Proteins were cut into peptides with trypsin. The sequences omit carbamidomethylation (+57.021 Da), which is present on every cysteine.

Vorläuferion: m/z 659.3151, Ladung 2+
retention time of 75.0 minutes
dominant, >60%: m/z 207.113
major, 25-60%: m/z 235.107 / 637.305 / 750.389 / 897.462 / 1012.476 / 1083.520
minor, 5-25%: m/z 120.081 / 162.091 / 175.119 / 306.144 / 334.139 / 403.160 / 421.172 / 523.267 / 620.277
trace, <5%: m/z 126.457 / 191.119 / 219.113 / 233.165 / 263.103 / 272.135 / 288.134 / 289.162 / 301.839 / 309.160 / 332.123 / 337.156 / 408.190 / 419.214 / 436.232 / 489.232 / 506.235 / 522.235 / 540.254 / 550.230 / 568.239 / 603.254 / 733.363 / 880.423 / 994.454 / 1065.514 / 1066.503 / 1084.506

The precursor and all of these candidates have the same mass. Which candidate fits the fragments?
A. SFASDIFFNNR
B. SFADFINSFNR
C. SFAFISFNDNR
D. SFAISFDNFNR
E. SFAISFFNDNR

SFADFINSFNR, candidate B. Ion types: b and y; matched: 6 for A, 13 for B, 6 for C, 7 for D and 6 for E.

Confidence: confident, 99%
Assigned peaks: 120.081 imm. F, 175.119 y1, 191.119 FA-CO internal, 207.113 a2, 219.113 FA internal, 235.107 b2, 263.103 DF internal, 272.135 y2-NH3, 288.134 b3-H2O, 289.162 y2, 306.144 b3, 334.139 FAD internal, 403.160 b4-H2O, 421.172 b4, 436.232 y3, 506.235 y4-NH3, 523.267 y4, 550.230 b5-H2O, 568.239 b5, 620.277 y5-NH3, 637.305 y5, 733.363 y6-NH3, 750.389 y6, 880.423 y7-NH3, 897.462 y7, 1012.476 y8, 1065.514 y9-H2O, 1066.503 y9-NH3, 1083.520 y9